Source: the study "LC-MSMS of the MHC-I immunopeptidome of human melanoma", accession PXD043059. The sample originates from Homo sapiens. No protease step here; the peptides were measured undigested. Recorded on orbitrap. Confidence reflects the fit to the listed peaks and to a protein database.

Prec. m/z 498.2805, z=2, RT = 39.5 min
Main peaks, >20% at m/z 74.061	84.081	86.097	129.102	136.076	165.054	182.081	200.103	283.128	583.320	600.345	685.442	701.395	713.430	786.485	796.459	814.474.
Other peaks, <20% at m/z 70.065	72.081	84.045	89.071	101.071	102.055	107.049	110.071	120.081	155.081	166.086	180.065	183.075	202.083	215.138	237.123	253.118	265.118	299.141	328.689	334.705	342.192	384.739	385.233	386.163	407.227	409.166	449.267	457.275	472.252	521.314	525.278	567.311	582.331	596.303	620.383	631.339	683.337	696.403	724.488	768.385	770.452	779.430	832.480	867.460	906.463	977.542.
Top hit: KVRTDITY - 0.99
Modified residues: none
Formula: C44H74N12O14
Monoisotopic mass: 994.5447 Da
Mass error: +1.7 ppm
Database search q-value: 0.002
Neutral mass: 994.546 Da
Stretches of unproven order: R3-D5
Peak identities: 600.35 b5, 182.08 y1, 713.43 b6, 136.08 imm Y, 796.46 b7-18, 583.32 b5-17, 283.13 y2, 814.47 b7, 786.49 a7, 86.10 imm L/I, 84.08 imm K-17, 74.06 imm T, 867.46 y7, 696.40 b6-17, 265.12 y2-18, 72.08 imm V, 215.14 IT internal, 768.39 y6, 582.33 b5-18, 472.25 VRTD internal